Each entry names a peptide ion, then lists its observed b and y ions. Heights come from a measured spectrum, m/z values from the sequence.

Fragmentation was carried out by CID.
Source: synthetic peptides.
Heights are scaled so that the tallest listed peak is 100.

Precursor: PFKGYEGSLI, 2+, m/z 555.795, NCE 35
245.128 [35] b2
332.218 [1] y3
361.679 [3] b6^2
373.223 [15] b3
389.239 [7] y4
390.190 [10] b7^2
430.245 [6] b4
433.706 [17] b8^2
490.248 [100] b9^2
518.282 [11] y5
593.308 [21] b5
681.345 [1] y6
722.351 [50] b6
738.367 [7] y7
779.372 [18] b7
866.462 [86] y8
979.488 [44] b9
1013.530 [14] y9

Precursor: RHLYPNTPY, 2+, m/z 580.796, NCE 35
182.081 [2] y1
279.134 [86] y2
294.167 [7] b2
380.182 [11] y3
407.251 [27] b3
441.733 [8] b7^2
490.259 [15] b8^2
494.225 [1] y4
502.745 [1] y8^2
570.315 [89] b4
591.277 [49] y5
667.367 [2] b5
754.341 [23] y6
781.410 [8] b6
867.425 [5] y7
882.458 [100] b7
1004.484 [1] y8

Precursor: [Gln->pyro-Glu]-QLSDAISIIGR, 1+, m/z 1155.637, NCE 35
427.182 [14] b4
458.309 [1] y4
498.219 [22] b5
545.341 [2] y5
611.304 [8] b6
658.425 [1] y6
698.336 [3] b7
729.462 [100] y7
844.489 [3] y8
931.521 [3] y9

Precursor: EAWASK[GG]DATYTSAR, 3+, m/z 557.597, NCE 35
175.119 [2] y1
201.087 [4] b2
217.622 [2] y4^2
246.156 [4] y2
299.153 [15] y5^2
333.188 [28] y3
349.677 [9] y6^2
385.196 [5] y7^2
387.166 [9] b3
434.236 [100] y4
442.709 [7] y8^2
451.704 [2] b7^2
458.203 [9] b4
487.222 [5] b8^2
537.746 [9] b9^2
545.235 [7] b5
563.778 [10] y9^2
597.299 [72] y5
607.294 [50] y10^2
619.278 [12] b10^2
642.813 [58] y11^2
669.802 [5] b11^2
698.347 [32] y6
713.318 [5] b12^2
735.852 [63] y12^2
748.836 [2] b13^2
769.384 [8] y7
771.371 [7] y13^2
787.373 [3] b6
884.411 [11] y8
973.437 [2] b8
1074.485 [2] b9